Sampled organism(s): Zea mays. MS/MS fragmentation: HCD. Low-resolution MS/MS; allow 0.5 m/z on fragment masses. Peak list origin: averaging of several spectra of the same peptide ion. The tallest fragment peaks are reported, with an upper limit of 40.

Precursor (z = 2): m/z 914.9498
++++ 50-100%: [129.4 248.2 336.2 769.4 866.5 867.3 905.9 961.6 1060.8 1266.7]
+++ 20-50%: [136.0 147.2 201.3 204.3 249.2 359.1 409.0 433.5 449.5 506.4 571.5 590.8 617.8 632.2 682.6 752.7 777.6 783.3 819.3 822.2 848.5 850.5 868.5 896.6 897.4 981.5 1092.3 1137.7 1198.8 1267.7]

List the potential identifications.
ADTTNEHVLASLAEETK (confidence 99%)

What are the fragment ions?
147.2 y1
248.2 y2
506.4 y4
632.2 b6
769.4 b7
777.6 y7
822.2 y15(2+)
848.5 y8
905.9 p-H2O(2+)
961.6 y9
981.5 b9
1060.8 y10

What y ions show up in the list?
y1, y2, y4, y7, y8, y9, y10 and y15.

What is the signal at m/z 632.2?
Peak m/z 632.2 -> b6: the first 6 residues (ADTTNE), charge 1+.